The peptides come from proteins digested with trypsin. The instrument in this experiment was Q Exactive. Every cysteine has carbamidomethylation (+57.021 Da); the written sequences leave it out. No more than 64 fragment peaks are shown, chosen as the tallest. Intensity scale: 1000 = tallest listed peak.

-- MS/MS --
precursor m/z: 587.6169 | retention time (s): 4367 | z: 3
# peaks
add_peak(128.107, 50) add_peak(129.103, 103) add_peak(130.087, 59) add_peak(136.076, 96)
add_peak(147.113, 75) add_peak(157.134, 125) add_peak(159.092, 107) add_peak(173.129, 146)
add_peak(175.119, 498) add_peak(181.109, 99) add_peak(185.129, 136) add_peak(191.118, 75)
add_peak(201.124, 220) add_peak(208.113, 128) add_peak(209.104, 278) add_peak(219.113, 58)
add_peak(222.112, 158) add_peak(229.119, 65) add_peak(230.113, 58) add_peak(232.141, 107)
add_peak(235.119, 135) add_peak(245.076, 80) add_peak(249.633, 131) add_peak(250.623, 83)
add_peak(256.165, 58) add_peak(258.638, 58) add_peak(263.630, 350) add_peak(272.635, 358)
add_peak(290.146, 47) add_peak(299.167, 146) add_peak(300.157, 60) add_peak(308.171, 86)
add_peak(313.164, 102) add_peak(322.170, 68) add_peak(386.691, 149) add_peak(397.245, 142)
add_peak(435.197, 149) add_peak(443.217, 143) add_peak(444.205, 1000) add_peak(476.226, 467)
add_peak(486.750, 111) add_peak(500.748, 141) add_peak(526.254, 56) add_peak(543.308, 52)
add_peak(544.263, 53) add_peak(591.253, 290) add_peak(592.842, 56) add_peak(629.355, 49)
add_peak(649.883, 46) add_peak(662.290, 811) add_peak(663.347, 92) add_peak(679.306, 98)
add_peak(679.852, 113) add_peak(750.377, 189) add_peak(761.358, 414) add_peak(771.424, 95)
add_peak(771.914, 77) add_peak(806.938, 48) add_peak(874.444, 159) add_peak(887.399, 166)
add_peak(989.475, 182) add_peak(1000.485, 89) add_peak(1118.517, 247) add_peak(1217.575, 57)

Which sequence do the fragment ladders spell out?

Precursor m/z 587.6169, charge 3+, neutral mass 1759.829 Da.

y series, C-terminal end first, starting from the mass of water plus a proton (19.018):
y1 175.119: +156.101 = R
y2 290.146: +115.027 = D
y3 476.226: +186.080 = W
y4 591.253: +115.027 = D
y5 662.290: +71.037 = A
y6 761.358: +99.068 = V
y7 874.444: +113.086 = L/I
y8 989.475: +115.031 = D
y9 1118.517: +129.042 = E
y10 1217.575: +99.058 = V
From the final y ion to the whole peptide (MH+): 543.26 = residues left unassigned

In the b series, reading runs from the N-terminus and begins at a proton (1.007):
b2 209.104: +208.097 = perhaps A + H (order unknown)
b4 443.217: +234.113 = perhaps A + Y, or F + S, or H + P (order unknown)
b5 544.263: +101.046 = T
b ion 887.399: +343.136 = residues left unassigned
b ion 1000.485: +113.086 = L/I

Sequence with mass gaps: [gap 208.097][gap 234.113]TVEDLVADWDR. L is written for L/I.

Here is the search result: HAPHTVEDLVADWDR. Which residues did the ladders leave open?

208.097: HA, 208.096 by calculation
234.113: PH, 234.112 by calculation
Total: 1759.828 Da calculated, 1759.829 Da from the precursor.

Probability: 99%
Peak labels: y1 at 175.12 | y2 at 290.15 | y3 at 476.23 | y4 at 591.25 | y5 at 662.29 | y6 at 761.36 | y7 at 874.44 | y8 at 989.48 | y9 at 1118.52 | y10 at 1217.58 | b2 at 209.10 | b4 at 443.22 | b4^2+ at 222.11 | b5 at 544.26 | b5^2+ at 272.64 | b6^2+ at 322.17 | b7^2+ at 386.69 | b8 at 887.40 | b8^2+ at 444.21 | b9 at 1000.49 | b9^2+ at 500.75 | b5-H2O at 526.25 | b5-H2O^2+ at 263.63 | b6-H2O^2+ at 313.16 | b8-H2O^2+ at 435.20 | a2 at 181.11 | int(TV-CO) at 173.13 | int(TV) at 201.12 | int(VE) at 229.12 | int(PH) at 235.12 | int(ED) at 245.08 | int(PHTVED) at 679.31 | W immonium at 159.09